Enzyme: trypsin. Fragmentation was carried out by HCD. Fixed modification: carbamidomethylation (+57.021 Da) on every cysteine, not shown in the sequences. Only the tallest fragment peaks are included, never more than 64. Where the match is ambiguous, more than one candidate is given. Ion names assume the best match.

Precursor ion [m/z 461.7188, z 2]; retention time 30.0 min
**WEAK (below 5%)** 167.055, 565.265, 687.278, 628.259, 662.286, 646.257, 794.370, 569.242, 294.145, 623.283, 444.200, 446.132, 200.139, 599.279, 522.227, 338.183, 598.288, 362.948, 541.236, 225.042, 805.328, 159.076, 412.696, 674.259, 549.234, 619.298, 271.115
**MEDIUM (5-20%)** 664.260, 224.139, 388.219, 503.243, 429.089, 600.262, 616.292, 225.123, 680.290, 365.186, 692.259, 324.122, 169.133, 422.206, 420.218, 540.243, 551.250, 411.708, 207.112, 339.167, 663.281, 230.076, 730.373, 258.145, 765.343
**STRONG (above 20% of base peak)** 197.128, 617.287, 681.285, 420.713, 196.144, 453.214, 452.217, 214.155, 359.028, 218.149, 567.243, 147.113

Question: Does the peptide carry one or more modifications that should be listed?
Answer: Yes, it carries oxidation on M6.

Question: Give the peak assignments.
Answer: {"147.113": "y1 +K", "218.149": "y2 +A", "365.186": "y3 +M[+15.9949]", "452.217": "y4 +S", "567.243": "y5 +D", "681.285": "y6 +N", "794.370": "y7 +I", "200.139": "y2-H2O", "388.219": "y4-CH4SO", "503.243": "y5-CH4SO", "549.234": "y5-H2O", "617.287": "y6-CH4SO", "663.281": "y6-H2O", "664.260": "y6-NH3", "730.373": "y7-CH4SO", "224.139": "b2-H2O", "225.123": "b2-NH3", "338.183": "b3-H2O", "339.167": "b3-NH3", "540.243": "b5-H2O", "687.278": "b6-H2O", "214.155": "a2"}

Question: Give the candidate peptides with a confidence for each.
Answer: QINDSM[+15.9949]AK
ID confidence: high, 99%